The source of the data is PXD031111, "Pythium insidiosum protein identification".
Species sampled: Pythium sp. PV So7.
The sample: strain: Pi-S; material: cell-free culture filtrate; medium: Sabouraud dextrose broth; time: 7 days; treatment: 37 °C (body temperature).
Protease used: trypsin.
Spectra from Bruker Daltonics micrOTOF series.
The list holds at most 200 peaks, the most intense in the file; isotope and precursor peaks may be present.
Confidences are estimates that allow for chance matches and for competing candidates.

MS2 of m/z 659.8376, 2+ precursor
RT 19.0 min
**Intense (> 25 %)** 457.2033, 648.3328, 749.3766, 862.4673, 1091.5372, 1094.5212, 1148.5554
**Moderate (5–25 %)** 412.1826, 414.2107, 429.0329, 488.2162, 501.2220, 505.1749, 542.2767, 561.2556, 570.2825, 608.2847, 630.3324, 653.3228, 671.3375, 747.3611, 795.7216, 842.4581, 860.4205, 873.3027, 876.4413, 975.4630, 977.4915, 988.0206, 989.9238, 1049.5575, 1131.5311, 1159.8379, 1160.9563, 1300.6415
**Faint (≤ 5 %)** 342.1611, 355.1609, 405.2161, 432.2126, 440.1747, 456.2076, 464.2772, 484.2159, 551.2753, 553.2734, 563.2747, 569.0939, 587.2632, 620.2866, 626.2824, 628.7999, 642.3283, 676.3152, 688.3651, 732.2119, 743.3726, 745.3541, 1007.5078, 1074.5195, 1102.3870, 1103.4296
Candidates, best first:
- (cam)-IGNDLTPEQFK [0.75]
What each peak is: 551.28: y4, 648.33: y5, 749.38: y6, 862.47: y7, 977.49: y8, 1091.54: y9, 1148.56: y10, 457.20: b4, 570.28: b5, 671.34: b6, 405.22: y3-NH3, 630.33: y5-H2O, 1074.52: y9-NH3, 1131.53: y10-NH3, 440.17: b4-NH3, 653.32: b6-H2O, 355.16: internal PEQ, 456.21: internal TPEQ